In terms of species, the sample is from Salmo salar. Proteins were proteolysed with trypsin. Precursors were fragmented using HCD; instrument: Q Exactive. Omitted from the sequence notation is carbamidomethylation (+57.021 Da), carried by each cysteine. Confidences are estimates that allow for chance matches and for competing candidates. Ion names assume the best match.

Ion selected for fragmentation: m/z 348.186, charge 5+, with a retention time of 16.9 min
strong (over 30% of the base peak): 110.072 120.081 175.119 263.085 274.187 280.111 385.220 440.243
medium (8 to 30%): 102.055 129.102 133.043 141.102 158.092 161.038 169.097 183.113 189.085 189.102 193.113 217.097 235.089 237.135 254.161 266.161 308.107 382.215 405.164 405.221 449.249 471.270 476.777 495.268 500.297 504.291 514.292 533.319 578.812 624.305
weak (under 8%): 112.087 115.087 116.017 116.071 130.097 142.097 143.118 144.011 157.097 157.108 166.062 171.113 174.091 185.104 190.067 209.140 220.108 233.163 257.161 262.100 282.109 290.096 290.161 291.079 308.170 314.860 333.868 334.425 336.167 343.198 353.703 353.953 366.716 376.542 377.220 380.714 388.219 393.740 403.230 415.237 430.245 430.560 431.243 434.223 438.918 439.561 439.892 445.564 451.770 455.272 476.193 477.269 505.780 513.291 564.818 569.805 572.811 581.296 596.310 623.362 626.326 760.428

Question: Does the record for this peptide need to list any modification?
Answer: None.

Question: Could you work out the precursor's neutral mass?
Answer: First m/z − 1.00728, then × 5: 1735.894 Da.

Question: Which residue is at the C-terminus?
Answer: R = arginine.

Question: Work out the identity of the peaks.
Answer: 102.055 imm(E), 110.072 imm(H), 112.087 imm(R-NH3), 120.081 imm(F), 133.043 a1, 141.102 internal-PA-CO, 143.118 internal-AV-CO, 157.108 y1-H2O, 158.092 y1-NH3, 169.097 internal-PA, 171.113 internal-AV, 175.119 y1, 193.113 y3-H2O^2, 209.140 internal-VH-CO, 237.135 internal-VH, 254.161 internal-PR, 257.161 y2-NH3, 266.161 internal-HK, 274.187 y2, 280.111 a2, 290.096 b2-H2O, 308.107 b2, 308.170 internal-AVH, 385.220 y3-H2O, 388.219 y10^3, 403.230 y3, 440.243 y8-H2O^2, 445.564 b12^3, 449.249 y8^2, 476.193 b4, 477.269 y13^3, 495.268 internal-PRPSG, 504.291 y9-H2O^2, 513.291 y9^2, 533.319 internal-PAVHK, 626.326 y6-H2O

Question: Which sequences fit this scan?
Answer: CFPAVHKPRPSGEVR, 0.99

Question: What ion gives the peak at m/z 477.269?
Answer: The annotation at m/z 477.269 is y13^3, which stands for the last 13 residues (PAVHKPRPSGEVR), charge 3+.

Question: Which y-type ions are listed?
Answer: y1, y2, y3, y8, y9, y10 and y13.